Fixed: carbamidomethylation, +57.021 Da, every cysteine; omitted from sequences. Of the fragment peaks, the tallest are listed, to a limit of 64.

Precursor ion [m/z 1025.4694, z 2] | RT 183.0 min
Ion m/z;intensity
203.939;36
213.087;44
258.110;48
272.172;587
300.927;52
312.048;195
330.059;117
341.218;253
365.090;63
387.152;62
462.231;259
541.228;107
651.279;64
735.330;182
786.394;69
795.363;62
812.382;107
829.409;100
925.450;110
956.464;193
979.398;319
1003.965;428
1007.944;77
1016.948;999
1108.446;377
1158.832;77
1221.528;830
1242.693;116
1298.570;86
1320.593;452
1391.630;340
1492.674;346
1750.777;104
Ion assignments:
- precursor-NH3++, 1016.948
- y10, 1221.528
- a2, 272.172
- y11, 1320.593
- y9, 1108.446
- y13, 1492.674
- y12, 1391.630
- y8, 979.398
- y3, 462.231
- y6, 735.330
- b8-NH3, 925.450
- b7-NH3, 812.382
- b4-NH3, 541.228
- y15, 1750.777
- b7, 829.409
- b11-NH3, 1298.570
- internal QEE, 387.152
- internal QE, 258.110
Putative peptide: (+43.01)-KQEETAVLEEDSADWEK
Confidence in the match: 99%
PTMs: carbamylation on the N-terminus
Chemical formula: C86H132N22O36
Error: +3.3 ppm
Explained intensity: 75%
Species: Homo sapiens
Residues whose order the peaks leave open: K1-Q2, E10-D11, S12-D14, W15-K17

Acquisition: organism=Homo sapiens. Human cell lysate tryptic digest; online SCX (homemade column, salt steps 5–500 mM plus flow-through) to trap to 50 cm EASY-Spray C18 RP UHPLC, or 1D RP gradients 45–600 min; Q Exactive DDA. Conditions of this sample: material: cell lysate tryptic digest; method: 1D RP UHPLC-MS/MS, 480 min gradient. Proteins were proteolysed with trypsin. Method used for fragmentation: HCD.